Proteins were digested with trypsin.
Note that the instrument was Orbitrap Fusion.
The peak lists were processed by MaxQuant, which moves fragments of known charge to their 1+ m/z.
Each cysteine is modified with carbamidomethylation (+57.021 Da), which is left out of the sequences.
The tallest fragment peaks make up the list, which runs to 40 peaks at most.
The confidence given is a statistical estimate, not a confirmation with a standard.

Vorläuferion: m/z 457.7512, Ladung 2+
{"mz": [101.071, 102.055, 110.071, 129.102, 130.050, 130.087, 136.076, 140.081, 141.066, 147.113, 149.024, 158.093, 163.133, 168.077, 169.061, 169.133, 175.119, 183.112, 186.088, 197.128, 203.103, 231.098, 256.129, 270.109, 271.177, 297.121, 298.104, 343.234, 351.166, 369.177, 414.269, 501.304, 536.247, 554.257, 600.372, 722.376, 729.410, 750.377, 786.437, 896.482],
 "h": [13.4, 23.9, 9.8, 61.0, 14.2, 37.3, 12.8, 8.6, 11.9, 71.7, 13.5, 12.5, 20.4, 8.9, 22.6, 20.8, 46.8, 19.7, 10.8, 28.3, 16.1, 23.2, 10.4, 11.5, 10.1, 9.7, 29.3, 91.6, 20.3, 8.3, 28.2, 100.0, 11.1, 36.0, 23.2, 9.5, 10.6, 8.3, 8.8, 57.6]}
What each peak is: 147.11 -> y1 +K | 343.23 -> y3 +PV | 414.27 -> y4 +A | 501.30 -> y5 +S | 600.37 -> y6 +V | 729.41 -> y7 +E | 786.44 -> y8 +G | 186.09 -> b2 +QG | 129.10 -> y1-H2O | 130.09 -> y1-NH3 | 168.08 -> b2-H2O | 169.06 -> b2-NH3 | 297.12 -> b3-H2O | 298.10 -> b3-NH3 | 554.26 -> b6-H2O | 750.38 -> b8-H2O | 101.07 -> a1 | 158.09 -> a2 | 169.13 -> int PV-CO | 197.13 -> int PV | 256.13 -> int SAP | 102.06 -> imm. E
Possible identities:
#1 QGEVSAPVK | 99%
Modifications: none | Precursor error: +1.0 ppm | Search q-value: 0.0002 | Observed mass: 913.488 Da | Stretches of unproven order: P7-V8